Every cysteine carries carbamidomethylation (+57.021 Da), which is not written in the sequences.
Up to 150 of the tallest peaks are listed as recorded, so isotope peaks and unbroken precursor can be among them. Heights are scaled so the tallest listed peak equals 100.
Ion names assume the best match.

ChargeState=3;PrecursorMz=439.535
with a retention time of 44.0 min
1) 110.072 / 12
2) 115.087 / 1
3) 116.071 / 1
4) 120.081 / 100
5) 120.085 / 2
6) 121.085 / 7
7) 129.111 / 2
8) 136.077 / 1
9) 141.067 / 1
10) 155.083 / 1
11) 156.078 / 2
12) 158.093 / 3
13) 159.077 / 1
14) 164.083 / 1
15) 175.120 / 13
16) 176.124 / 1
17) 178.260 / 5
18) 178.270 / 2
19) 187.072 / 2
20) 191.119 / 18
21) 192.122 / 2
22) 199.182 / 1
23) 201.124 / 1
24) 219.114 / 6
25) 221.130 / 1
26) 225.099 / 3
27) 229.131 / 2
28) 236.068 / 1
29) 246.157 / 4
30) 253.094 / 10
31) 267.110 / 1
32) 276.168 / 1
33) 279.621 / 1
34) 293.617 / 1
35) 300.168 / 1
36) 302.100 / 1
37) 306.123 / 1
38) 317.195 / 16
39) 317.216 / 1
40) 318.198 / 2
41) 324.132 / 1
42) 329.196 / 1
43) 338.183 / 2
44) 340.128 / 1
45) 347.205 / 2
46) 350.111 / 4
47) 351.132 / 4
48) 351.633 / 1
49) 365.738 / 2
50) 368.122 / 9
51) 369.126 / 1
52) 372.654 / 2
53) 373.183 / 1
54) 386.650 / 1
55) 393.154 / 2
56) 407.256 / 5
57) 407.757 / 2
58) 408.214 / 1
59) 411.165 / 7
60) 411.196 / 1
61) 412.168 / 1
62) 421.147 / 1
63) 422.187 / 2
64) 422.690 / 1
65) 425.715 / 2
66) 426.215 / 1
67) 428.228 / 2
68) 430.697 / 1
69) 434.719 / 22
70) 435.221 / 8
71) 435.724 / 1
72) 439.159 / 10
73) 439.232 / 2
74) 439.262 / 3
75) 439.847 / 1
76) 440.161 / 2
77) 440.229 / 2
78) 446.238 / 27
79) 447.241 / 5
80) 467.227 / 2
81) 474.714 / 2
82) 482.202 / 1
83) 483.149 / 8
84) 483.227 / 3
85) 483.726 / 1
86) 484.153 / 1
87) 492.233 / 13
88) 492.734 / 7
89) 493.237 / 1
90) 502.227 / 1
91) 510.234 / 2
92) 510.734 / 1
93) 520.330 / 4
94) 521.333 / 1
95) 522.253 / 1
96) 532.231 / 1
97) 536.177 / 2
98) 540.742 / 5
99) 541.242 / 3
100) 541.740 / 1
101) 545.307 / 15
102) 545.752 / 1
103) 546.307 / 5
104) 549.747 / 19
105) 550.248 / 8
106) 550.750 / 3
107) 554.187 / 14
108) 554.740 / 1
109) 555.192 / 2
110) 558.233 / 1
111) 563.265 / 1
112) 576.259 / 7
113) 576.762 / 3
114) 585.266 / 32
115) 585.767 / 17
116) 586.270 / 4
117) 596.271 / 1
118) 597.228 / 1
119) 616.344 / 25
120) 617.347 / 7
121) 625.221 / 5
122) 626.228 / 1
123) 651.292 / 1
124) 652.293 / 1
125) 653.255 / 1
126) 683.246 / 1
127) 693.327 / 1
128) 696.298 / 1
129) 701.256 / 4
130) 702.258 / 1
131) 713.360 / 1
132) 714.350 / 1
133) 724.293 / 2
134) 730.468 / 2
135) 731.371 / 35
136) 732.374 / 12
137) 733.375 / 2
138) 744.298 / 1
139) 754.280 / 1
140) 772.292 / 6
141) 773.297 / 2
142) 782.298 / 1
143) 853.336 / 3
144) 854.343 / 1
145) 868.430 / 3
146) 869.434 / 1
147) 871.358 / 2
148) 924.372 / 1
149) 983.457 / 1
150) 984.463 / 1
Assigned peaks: 120.08 Imm-F, 731.37 y7, 585.27 y11 2+, 446.24 y4, 616.34 y6, 434.72 y8 2+, 549.75 y10 2+, 191.12 a2, 585.77 y11 2+ iso1, 317.20 y3, 545.31 y5, 175.12 y1, 492.23 y9 2+, 110.07 Imm-H, 732.37 y7 iso1, 439.16 int. ADDH, 253.09 int. DH, 368.12 int. DDH, 483.15 int. DDHD, 550.25 y10 2+ iso1, 435.22 y8 2+ iso1, 492.73 y9 2+ iso1, 121.09 Imm-F iso1, 617.35 y6 iso1, 576.26 y11-H2O 2+, 772.29 b7, 219.11 b2, 540.74 y10-H2O 2+, 546.31 y5 iso1, 447.24 y4 iso1, 246.16 y2, 701.26 b6, 351.13 b6 2+, 586.27 y11 2+ iso2, 483.23 y9-H2O 2+, 541.24 y10-H2O 2+ iso1, 158.09 y1-NH3, 868.43 y8, 576.76 y11-H2O 2+ iso1, 225.10 int. DH-CO, 550.75 y10 2+ iso2, 229.13 y2-NH3, 428.23 y4-H2O, 733.38 y7 iso2, 773.30 b7 iso1, 871.36 b8, 187.07 int. AD, 318.20 y3 iso1, 425.72 y8-H2O 2+, 192.12 a2 iso1, 483.73 y9-H2O 2+ iso1, 744.30 a7, 324.13 int. HDA, 713.36 y7-H2O, 159.08 int. AD-CO, 300.17 y3-NH3, 484.15 int. DDHD iso1, 541.74 y10-H2O 2+ iso2, 369.13 int. DDH iso1, 386.65 b7 2+, 493.24 y9 2+ iso2, 351.63 b6 2+ iso1, 302.10 int. ADD, 435.72 y8 2+ iso2, 869.43 y8 iso1, 176.12 y1 iso1, 984.46 y9 iso1, 983.46 y9, 754.28 b7-H2O, 683.25 b6-H2O, 702.26 b6 iso1, 293.62 b5 2+, 714.35 y7-NH3, 426.22 y8-H2O 2+ iso1
Sequence: FADDHDAVEAAR
Reliability: 99%
Also possible: none close
Elemental formula: C55H81N17O21
Calculated mass: 1315.5793 Da
Intensity explained: 82%
Bonds covered: 11 of 11
Species: Rhizobium etli
Measured neutral mass: 1315.583 Da
Stretches of unproven order: none

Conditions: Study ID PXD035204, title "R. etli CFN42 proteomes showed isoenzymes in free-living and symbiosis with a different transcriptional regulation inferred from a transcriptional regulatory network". Material from Rhizobium etli CFN 42 was analysed. Comparative proteomics of Rhizobium etli CFN42 grown free-living for 6 h in ammonium-succinate minimal medium versus bacteroids isolated from Phaseolus vulgaris nodules at 18 days post-inoculation. Protein profiles were used to identify condition-specific isoenzymes and to infer transcriptional regulatory networks for each state. Recorded for this sample: strain: CFN42; material: bacteroids from root nodules; setting: symbiosis with Phaseolus vulgaris; time: 18 days post-inoculation. The digesting enzyme was trypsin. For these measurements the instrument was LTQ and fragmentation was done by HCD.